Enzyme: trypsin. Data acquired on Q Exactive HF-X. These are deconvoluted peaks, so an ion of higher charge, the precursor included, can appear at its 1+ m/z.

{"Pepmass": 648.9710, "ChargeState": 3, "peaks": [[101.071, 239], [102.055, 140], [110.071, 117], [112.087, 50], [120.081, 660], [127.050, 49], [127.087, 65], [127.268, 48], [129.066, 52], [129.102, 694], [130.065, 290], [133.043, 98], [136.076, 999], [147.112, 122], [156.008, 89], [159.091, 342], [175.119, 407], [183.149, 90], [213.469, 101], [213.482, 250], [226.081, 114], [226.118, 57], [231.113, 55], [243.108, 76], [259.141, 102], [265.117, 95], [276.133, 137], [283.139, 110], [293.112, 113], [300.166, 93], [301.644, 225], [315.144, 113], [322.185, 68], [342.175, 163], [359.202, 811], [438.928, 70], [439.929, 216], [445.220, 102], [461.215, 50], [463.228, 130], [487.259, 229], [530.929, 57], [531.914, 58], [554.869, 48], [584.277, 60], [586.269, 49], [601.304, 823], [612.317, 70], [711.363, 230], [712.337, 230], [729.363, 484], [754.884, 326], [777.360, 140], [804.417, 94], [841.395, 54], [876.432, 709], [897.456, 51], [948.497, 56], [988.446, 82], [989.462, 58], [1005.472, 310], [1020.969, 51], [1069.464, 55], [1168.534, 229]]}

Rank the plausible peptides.
GNKYWQYEFQNQPSR, probability 0.99

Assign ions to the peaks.
101.071 (Imm-Q), 102.055 (Imm-E), 112.087 (Imm-R-NH3), 120.081 (Imm-F), 136.076 (Imm-Y), 159.091 (Imm-W), 175.119 (y1), 226.118 (int QP), 243.108 (int QN), 265.117 (int YE-CO), 276.133 (int FQ), 283.139 (b3-NH3), 293.112 (int YE), 300.166 (b3), 315.144 (int WQ), 342.175 (y3-NH3), 359.202 (y3), 445.220 (b4-H2O), 463.228 (b4), 487.259 (y4), 584.277 (y5-NH3), 601.304 (y5), 712.337 (y6-NH3), 729.363 (y6), 777.360 (b6), 876.432 (y7), 988.446 (y8-NH3), 1005.472 (y8), 1069.464 (b8), 1168.534 (y9)

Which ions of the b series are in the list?
b3, b4, b6 and b8.

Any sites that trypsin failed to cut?
Yes, 1: after K3.

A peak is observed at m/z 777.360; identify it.
The annotation at m/z 777.360 is b6, which stands for the first 6 residues (GNKYWQ), charge 1+.